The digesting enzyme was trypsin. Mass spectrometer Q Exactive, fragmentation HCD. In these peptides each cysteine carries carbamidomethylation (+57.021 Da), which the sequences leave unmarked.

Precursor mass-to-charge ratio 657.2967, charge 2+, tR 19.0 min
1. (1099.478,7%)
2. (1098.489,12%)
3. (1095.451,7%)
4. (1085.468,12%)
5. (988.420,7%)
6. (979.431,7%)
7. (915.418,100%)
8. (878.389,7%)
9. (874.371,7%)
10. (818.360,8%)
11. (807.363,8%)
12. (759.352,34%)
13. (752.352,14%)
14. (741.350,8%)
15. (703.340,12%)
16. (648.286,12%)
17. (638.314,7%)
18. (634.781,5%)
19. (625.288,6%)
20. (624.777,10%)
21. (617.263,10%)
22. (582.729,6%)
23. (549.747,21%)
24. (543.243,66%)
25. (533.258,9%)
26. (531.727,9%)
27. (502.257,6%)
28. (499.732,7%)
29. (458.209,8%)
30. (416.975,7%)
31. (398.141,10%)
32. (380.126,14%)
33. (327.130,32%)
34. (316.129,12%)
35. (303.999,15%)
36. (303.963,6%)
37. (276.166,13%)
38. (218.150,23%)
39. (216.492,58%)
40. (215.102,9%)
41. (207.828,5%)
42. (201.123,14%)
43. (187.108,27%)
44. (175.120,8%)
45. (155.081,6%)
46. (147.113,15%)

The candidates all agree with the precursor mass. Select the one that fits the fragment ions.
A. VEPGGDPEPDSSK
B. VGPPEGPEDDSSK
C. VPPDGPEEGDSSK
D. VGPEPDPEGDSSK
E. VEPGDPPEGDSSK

A - VEPGGDPEPDSSK. Matched b and y ions stand at 8 for A, 2 for B, 2 for C, 2 for D and 5 for E.

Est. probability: 99%
Peak annotations: 147.113 is y1 | 533.258 is y5 | 759.352 is y7 | 874.371 is y8 | 988.420 is y10 | 1085.468 is y11 | 543.243 is y11++ | 878.389 is b9 | 741.350 is y7-H2O | 201.123 is a2 | 648.286 is precursor-H2O++ | 327.130 is int PGGD
Further peaks fit a co-eluting peptide: YSM(ox)PDNSPETR, 2+, precursor 656.78. Ions: 175.120 is y1 | 276.166 is y2 | 398.141 is b3 | 703.340 is y6 | 818.360 is y7 | 915.418 is y8